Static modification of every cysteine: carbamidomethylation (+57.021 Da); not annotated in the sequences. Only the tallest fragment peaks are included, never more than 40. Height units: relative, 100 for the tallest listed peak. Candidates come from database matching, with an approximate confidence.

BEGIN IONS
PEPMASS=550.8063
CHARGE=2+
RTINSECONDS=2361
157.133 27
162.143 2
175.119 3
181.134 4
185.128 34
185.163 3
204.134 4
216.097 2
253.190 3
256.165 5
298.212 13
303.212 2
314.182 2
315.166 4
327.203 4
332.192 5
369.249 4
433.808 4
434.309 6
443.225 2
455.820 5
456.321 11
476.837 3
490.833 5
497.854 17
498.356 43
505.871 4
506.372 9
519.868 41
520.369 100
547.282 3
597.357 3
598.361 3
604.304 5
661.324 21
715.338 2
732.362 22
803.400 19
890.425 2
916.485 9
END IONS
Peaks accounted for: {"y2": 204.134, "y3": 332.192, "y5": 547.282, "y6": 604.304, "y7": 661.324, "y8": 732.362, "y9": 803.400, "y10": 916.485, "b2": 185.128, "b3": 298.212, "b4": 369.249, "y3-H2O": 314.182, "y3-NH3": 315.166, "y4-NH3": 443.225, "y8-NH3": 715.338, "a2": 157.133, "internal LAA": 256.165}
Best candidate: AILAAGGSQQGK
Probability: 99%
Next best: -
PTMs: none; Precursor error: -0.5 ppm; Share of listed intensity explained: 39%; Cleavages seen: 8 of 11; Protein: Glyoxalase family protein (SPO2584, Q5LQA9); Protein positions: 103-114; Protein's organism: Ruegeria pomeroyi; Observed mass: 1099.598 Da

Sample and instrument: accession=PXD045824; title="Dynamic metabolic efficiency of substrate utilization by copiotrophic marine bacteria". Species in the dataset: Alteromonas macleodii and Ruegeria pomeroyi DSS-3. The sample: strain: DSS-3; material: cells; medium: acetate. Enzyme: trypsin. The spectra were recorded on Orbitrap Fusion.